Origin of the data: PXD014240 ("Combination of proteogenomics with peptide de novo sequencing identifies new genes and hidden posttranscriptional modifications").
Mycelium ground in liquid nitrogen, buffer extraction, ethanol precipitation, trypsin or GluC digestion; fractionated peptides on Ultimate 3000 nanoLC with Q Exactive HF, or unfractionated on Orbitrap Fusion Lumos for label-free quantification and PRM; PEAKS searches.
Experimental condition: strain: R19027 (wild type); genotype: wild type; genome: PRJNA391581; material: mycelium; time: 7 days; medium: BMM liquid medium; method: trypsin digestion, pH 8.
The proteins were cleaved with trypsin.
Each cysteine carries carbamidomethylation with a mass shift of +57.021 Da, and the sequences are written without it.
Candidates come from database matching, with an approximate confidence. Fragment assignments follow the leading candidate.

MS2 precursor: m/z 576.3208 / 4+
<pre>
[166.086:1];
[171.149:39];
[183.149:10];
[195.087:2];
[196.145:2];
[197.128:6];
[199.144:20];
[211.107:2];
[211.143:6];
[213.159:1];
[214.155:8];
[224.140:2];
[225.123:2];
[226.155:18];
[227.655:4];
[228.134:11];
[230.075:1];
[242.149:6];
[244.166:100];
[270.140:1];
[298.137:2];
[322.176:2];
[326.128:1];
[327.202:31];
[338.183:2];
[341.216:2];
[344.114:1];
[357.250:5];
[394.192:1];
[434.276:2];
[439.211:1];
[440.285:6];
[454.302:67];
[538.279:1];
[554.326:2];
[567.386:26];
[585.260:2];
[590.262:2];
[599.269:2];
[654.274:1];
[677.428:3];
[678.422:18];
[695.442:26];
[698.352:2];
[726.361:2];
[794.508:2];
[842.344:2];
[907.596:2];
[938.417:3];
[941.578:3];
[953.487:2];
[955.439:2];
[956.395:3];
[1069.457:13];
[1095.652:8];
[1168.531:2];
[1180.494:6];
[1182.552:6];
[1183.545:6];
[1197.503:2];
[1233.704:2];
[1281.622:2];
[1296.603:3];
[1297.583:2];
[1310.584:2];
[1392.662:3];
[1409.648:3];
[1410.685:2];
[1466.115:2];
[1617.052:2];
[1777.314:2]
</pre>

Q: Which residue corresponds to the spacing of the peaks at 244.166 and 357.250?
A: The gap equals 113.084 and corresponds to leucine or isoleucine (L/I), which has a residue mass of 113.084.

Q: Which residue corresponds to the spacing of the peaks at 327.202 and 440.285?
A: The peaks are 113.083 apart, matching leucine or isoleucine (L/I) with residue mass 113.084.

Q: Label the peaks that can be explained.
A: 171.15 -> a2; 183.15 -> int. LP-CO; 195.09 -> int. HG; 199.14 -> b2; 211.14 -> int. LP; 213.16 -> int. LV; 214.16 -> int. QL-CO; 226.16 -> y2-H2O; 227.66 -> y4^2; 228.13 -> int. VQ; 230.08 -> int. ND; 242.15 -> int. QL; 244.17 -> y2; 326.13 -> int. HGM; 327.20 -> b3; 338.18 -> int. TVH; 341.22 -> int. VQL; 357.25 -> y3; 439.21 -> int. HGML; 440.29 -> b4; 454.30 -> y4; 554.33 -> b5; 567.39 -> y5; 678.42 -> y6-NH3; 695.44 -> y6; 794.51 -> y7; 907.60 -> y8; 1095.65 -> y10

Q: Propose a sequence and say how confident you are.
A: VVQLNNDSTVHGMLVQLPLPK
Probability correct: 99%

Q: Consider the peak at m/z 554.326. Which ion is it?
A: Assignment for m/z 554.326: b5, i.e. the first 5 residues (VVQLN), charge 1+.